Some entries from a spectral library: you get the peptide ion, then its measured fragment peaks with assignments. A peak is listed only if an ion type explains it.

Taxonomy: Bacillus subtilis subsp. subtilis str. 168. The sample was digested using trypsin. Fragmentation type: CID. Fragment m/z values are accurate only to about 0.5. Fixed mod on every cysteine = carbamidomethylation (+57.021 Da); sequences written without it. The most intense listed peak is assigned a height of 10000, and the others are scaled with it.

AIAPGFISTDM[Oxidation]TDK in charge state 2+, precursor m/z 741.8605
- 557.34 [336] b6
- 614.35 [10000] y11^2
- 649.88 [3899] y12^2
- 670.44 [441] b7
- 671.51 [150] b7+i
- 697.48 [1575] y13-H2O^2
- 706.37 [246] y13^2
- 726.45 [349] y6
- 813.37 [912] y7
- 926.44 [647] y8
- 927.38 [106] y8+i
- 1227.65 [1665] y11
- 1228.59 [203] y11+i
Match probability: 0.99

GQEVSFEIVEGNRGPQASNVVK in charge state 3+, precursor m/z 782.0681
- 315.09 [411] b3
- 414.31 [370] b4
- 613.93 [2820] y12^2
- 617.48 [233] y6
- 644.27 [826] y18^3
- 678.57 [2253] y13^2
- 728.00 [1636] y14^2
- 751.99 [314] b14^2
- 842.61 [280] y8
- 849.28 [1964] y16^2
- 890.32 [344] b8
- 899.64 [504] y9
- 922.86 [2778] y17^2
- 966.31 [10000] y18^2
- 989.43 [347] b9
- 1015.88 [6406] y19^2
- 1080.38 [8984] y20^2
- 1118.67 [577] b10
Match probability: 0.99